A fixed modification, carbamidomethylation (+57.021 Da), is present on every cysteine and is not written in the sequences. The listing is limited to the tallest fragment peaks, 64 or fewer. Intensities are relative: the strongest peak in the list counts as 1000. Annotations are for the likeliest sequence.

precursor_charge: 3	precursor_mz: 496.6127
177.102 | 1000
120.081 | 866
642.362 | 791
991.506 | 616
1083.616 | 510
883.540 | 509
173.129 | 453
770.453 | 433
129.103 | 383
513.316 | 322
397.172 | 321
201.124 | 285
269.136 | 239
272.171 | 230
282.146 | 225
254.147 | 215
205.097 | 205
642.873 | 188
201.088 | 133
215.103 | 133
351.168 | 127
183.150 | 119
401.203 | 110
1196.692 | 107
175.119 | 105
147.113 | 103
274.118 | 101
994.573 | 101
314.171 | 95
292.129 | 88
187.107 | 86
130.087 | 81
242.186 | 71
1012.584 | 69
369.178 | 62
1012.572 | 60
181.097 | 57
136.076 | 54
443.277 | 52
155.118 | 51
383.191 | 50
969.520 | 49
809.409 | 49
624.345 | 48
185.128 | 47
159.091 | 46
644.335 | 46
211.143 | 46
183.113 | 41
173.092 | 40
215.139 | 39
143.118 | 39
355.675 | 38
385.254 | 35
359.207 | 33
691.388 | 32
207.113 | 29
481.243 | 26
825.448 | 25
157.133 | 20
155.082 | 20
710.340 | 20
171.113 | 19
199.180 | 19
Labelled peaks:
* 120.081 = imm. F
* 143.118 = internal GI-28
* 157.133 = internal LA-28
* 171.113 = internal GI
* 173.092 = internal AE-28
* 173.129 = internal SL-28
* 175.119 = y1
* 177.102 = a2
* 183.113 = internal SL-18
* 183.150 = internal IP-28
* 185.128 = internal LA
* 201.088 = internal AE
* 201.124 = internal SL
* 205.097 = b2
* 211.143 = internal IP
* 242.186 = internal LK
* 272.171 = y2
* 274.118 = b3-18
* 292.129 = b3
* 314.171 = internal LAE
* 385.254 = y3
* 401.203 = internal SLAE
* 513.316 = y5
* 624.345 = y6-18
* 642.362 = y6
* 770.453 = y7
* 883.540 = y8
* 994.573 = y9-18
* 1012.584 = y9
* 1083.616 = y10
* 1196.692 = y11
Peptide candidates: {"GFSLAELKEAGIPR": "almost certain, 99%"}
Modifications: none
Molecular formula: C67H110N18O20
Calculated mass: 1486.8144 Da
Error: +1.3 ppm
Explained intensity: 66%
Bond coverage: 11 of 13
Taxon: Verticillium dahliae
Stretches of unproven order: G1-F2, A10-G11

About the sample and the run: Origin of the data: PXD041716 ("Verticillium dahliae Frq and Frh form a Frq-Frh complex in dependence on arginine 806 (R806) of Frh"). Organism(s): Verticillium dahliae JR2. Experimental condition: strain: JR2; material: mycelium; medium: simulated xylem medium; time: 2 days; extract: GFP pull-down eluate. The digesting enzyme was trypsin. Which instrument? Q Exactive HF. The software merged each recognised isotope cluster into one peak at charge 1.